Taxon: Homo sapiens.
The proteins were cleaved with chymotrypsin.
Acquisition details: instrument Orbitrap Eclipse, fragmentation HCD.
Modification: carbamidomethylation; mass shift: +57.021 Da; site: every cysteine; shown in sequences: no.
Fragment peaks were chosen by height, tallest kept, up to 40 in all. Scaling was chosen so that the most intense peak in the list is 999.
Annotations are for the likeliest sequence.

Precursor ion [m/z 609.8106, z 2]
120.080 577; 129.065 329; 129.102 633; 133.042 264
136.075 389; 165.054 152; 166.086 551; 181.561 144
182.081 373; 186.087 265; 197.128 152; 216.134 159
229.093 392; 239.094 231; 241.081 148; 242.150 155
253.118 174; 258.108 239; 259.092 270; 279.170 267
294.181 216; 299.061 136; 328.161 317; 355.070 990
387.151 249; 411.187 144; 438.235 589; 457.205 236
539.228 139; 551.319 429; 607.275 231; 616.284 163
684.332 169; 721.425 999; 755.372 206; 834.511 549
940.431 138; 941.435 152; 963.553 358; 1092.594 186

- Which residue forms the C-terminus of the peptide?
  Phenylalanine (F).

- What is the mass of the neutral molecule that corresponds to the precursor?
  In daltons, 1217.607, from (m/z − 1.00728) × 2.

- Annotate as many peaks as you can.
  [(166.086, "y1 +F"), (279.170, "y2 +I"), (229.093, "b2 +NN"), (328.161, "b3 +V"), (457.205, "b4 +E"), (684.332, "b6 +LN"), (755.372, "b7 +A"), (120.080, "immonium F")]

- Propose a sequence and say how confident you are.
  NNVELNAGQIF (confidence 0.99)

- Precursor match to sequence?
  Against the calculated m/z of 609.8093, the error is +2.1 ppm.

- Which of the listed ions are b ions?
  b2, b3, b4, b6 and b7.